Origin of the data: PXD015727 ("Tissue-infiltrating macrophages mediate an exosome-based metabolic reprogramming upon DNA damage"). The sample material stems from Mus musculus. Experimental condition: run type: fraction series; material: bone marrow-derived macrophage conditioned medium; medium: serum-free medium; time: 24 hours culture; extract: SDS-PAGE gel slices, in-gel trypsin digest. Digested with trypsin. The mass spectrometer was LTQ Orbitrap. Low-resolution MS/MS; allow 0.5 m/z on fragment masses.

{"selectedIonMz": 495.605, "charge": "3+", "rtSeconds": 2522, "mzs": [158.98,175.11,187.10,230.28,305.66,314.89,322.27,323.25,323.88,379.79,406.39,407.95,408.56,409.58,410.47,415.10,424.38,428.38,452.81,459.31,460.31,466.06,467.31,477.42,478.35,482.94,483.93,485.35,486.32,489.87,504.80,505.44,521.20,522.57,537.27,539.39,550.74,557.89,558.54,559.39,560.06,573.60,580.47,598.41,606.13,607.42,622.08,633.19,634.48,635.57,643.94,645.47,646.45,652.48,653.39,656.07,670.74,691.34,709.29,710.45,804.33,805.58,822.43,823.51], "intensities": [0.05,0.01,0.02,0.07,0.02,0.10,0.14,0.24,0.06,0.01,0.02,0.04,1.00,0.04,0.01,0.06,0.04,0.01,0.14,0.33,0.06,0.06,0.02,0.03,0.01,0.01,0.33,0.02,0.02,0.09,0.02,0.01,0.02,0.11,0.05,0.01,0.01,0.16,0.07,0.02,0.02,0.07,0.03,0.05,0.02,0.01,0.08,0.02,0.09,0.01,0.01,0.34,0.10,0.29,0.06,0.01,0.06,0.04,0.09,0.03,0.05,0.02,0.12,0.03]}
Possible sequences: {"ELKALDGLWHFR": "99%"}
Molecular formula: C70H105N19O17; Intensity explained: 66%; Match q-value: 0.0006; Protein's organism: Mus musculus
Annotated peaks:
| m/z | ion |
|---|---|
| 230.28 | y3++ |
| 322.27 | y2+ |
| 323.25 | y4++ |
| 408.56 | y6++ |
| 424.38 | b4-H2O+ |
| 452.81 | y11+++ |
| 459.31 | y3+ |
| 460.31 | y3+ M+1 |
| 466.06 | y7++ |
| 489.87 | parent-H2O+++ |
| 522.57 | y8++ |
| 557.89 | y9++ |
| 622.08 | y10++ |
| 645.47 | y4+ |
| 646.45 | y4+ M+1 |
| 652.48 | b6-H2O+ |
| 653.39 | b6-H2O+ M+1 |
| 822.43 | b8-H2O+ |
| 823.51 | b8-H2O+ M+1 |